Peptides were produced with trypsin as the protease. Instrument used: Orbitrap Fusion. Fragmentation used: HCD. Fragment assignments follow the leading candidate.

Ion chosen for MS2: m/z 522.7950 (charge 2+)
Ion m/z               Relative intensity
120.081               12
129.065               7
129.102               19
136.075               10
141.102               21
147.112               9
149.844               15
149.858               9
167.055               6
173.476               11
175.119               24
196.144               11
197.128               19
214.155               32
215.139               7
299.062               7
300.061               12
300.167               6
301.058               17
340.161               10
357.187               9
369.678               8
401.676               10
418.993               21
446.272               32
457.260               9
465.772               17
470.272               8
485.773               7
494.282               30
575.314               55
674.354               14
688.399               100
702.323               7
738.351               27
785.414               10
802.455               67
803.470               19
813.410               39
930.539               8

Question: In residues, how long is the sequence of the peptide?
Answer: Residue count: 8.

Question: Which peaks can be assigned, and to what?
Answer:
| m/z | ion |
|---|---|
| 688.399 | y6 |
| 575.314 | y5 |
| 446.272 | y4 |
| 175.119 | y1 |
| 340.161 | b2-17 |
| 785.414 | y7-17 |
| 357.187 | b2 |
| 470.272 | b3 |

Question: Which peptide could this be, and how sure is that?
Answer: K[GG]NLESALR
Conf.: secure, 99%
Not ruled out: n/a

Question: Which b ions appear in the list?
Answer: b2 and b3.